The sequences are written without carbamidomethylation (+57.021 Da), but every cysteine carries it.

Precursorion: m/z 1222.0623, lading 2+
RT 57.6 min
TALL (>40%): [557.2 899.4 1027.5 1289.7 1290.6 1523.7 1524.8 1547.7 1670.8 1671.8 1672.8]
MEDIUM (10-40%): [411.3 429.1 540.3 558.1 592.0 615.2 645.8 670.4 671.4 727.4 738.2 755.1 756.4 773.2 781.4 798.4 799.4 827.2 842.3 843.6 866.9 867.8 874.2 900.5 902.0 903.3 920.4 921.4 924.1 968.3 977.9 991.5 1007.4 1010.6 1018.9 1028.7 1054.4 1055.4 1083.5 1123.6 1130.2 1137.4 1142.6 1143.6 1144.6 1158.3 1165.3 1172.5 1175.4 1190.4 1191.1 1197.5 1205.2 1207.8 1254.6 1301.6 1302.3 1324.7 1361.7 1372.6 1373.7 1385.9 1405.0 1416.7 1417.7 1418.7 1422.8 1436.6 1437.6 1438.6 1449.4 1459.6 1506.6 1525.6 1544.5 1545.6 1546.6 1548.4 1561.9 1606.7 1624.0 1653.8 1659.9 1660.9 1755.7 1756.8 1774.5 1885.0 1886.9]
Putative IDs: {"AGAEGSSNVFSM[Oxidation]FDQTQIQEFK[Label:13C(6)]": 0.99}
Chemical formula: C99[13C]6H157N27O38S; Calculated monoisotopic mass: 2442.1105 Da; Explained intensity: 47%; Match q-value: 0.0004; Measured neutral mass: 2442.110 Da
Interpreted peaks: 429.1 is y3, 557.2 is y4, 670.4 is y5, 798.4 is y6, 899.4 is y7, 1027.5 is y8, 1142.6 is y9, 1289.7 is y10, 1436.6 is y11, 1523.7 is y12, 1670.8 is y13, 773.2 is b9, 920.4 is b10, 1007.4 is b11, 1301.6 is b13, 1416.7 is b14, 1544.5 is b15, 1886.9 is b18, 540.3 is y4-NH3, 781.4 is y6-NH3, 1010.6 is y8-NH3, 903.3 is b10-NH3, 1137.4 is b12-NH3, 1755.7 is b17-H2O, 1756.8 is b17-NH3, 558.1 is y4 isotope, 671.4 is y5 isotope, 900.5 is y7 isotope, 1028.7 is y8 isotope, 1143.6 is y9 isotope, 1290.6 is y10 isotope, 1524.8 is y12 isotope, 1545.6 is b15 isotope, 1671.8 is y13 isotope

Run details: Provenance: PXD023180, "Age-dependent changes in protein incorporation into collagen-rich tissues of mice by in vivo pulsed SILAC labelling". The biological material was derived from Mus musculus. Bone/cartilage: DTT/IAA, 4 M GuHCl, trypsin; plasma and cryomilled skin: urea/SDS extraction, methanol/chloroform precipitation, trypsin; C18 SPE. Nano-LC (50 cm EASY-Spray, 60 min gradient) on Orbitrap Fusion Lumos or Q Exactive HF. Experimental condition: treatment: pulsed SILAC heavy lysine diet. Peptides were produced with trypsin as the protease. Precursors were fragmented using CID. Low-resolution MS/MS; allow 0.5 m/z on fragment masses.